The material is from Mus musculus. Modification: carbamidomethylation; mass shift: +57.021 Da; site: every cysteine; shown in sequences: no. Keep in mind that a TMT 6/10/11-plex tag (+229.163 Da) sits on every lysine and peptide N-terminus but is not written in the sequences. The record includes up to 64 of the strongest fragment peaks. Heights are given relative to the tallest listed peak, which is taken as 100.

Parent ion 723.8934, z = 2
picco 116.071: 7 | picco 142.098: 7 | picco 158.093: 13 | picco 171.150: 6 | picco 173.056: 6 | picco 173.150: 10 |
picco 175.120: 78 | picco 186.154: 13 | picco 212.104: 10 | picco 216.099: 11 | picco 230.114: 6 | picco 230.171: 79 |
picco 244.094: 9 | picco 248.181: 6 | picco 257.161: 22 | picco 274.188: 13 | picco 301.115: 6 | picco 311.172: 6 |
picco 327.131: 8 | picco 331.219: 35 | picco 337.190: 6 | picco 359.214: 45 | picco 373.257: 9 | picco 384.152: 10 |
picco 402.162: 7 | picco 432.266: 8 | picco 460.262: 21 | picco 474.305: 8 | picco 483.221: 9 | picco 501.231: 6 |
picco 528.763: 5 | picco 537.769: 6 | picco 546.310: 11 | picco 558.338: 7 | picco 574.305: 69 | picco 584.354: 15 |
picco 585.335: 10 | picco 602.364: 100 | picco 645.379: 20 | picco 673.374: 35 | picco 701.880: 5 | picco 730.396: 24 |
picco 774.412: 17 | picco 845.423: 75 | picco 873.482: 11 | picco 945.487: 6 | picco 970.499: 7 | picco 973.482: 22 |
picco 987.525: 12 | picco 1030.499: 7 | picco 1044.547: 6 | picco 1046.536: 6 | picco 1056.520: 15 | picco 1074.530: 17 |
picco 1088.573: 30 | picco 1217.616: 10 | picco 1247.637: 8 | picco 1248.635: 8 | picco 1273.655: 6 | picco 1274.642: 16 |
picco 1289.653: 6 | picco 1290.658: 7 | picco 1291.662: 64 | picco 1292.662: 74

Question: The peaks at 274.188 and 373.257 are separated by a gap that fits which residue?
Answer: The step is 99.069; valine (V) has residue mass 99.068 and matches it.

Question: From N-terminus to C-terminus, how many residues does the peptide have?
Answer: It has 11 residues.

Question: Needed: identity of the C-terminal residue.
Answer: Arginine (R)

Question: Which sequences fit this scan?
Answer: ETNVGN[Deamidated]QTVVR (very strong)

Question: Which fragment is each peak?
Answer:
ion	m/z
y1-NH3	158.093
internal GN[Deamidated]	173.056
y1	175.120
internal QT-H2O	212.104
internal TN	216.099
internal QT	230.114
tag ion	230.171
internal N[Deamidated]Q	244.094
y2-NH3	257.161
y2	274.188
internal GN[Deamidated]Q	301.115
a1	331.219
b1	359.214
y3	373.257
internal GN[Deamidated]QT	402.162
a2	432.266
b2	460.262
y4	474.305
a3	546.310
b3	574.305
y5-H2O	584.354
y5-NH3	585.335
y5	602.364
a4	645.379
b4	673.374
b5	730.396
y7	774.412
b6	845.423
y8	873.482
a7	945.487
y9-NH3	970.499
b7	973.482
y9	987.525
a8	1046.536
b8-H2O	1056.520
b8	1074.530
y10	1088.573

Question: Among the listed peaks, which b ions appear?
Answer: b1, b2, b3, b4, b5, b6, b7 and b8.

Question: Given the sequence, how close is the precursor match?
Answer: The deviation from the calculated m/z of 723.8911 is +3.1 ppm.